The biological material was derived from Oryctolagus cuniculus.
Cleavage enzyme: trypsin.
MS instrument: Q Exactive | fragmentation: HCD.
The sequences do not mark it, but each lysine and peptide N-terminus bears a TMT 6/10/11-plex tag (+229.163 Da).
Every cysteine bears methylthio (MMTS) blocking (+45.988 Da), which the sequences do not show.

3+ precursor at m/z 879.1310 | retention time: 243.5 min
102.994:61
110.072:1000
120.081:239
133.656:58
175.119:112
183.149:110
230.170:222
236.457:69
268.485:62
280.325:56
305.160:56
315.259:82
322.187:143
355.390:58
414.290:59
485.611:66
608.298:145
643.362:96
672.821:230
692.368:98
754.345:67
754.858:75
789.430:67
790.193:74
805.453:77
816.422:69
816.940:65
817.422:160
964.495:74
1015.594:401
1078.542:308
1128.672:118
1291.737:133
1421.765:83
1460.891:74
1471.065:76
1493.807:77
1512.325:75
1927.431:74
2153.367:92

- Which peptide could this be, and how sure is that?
  IANDSSFNHEYLPILGLAEFR 0.99

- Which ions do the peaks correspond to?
    110.07 imm(H)
  120.08 imm(F)
  175.12 y1
  230.17 intact tag
  305.16 y2-17
  315.26 a1
  322.19 y2
  414.29 b2
  608.30 b9^2
  643.36 b4
  672.82 b10^2
  692.37 y6
  754.35 b11^2
  789.43 a6
  805.45 y7
  817.42 b6
  964.50 b7
  1015.59 y9
  1078.54 b8
  1128.67 y10
  1291.74 y11

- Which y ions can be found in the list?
  y1, y2, y6, y7, y9, y10 and y11.

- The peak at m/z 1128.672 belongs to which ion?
  At m/z 1128.672 the ion is y10, which denotes the last 10 residues (LPILGLAEFR), charge 1+.

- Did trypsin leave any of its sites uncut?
  Count: 0.